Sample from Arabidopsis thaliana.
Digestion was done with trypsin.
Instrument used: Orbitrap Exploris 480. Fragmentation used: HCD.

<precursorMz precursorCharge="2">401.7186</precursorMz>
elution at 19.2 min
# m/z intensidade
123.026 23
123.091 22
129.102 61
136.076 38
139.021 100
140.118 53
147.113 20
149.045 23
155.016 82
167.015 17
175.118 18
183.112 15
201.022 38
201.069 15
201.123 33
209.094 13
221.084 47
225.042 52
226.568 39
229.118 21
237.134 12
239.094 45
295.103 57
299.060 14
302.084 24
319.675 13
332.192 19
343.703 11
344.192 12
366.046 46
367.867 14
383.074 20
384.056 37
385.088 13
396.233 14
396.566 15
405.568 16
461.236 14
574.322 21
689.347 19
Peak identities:
129.10  y1-H2O
147.11  y1
201.12  a2
229.12  b2
332.19  y3
461.24  y4
574.32  y5
689.35  y6
Ranking:
1. LDLEANK | 90%
Mods: none
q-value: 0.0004
Protein: Small ribosomal subunit protein eS4x (RPS4D, Q8VYK6)
Species: Arabidopsis thaliana
Observed mass: 801.423 Da
Residues the ladder does not order: A5-N6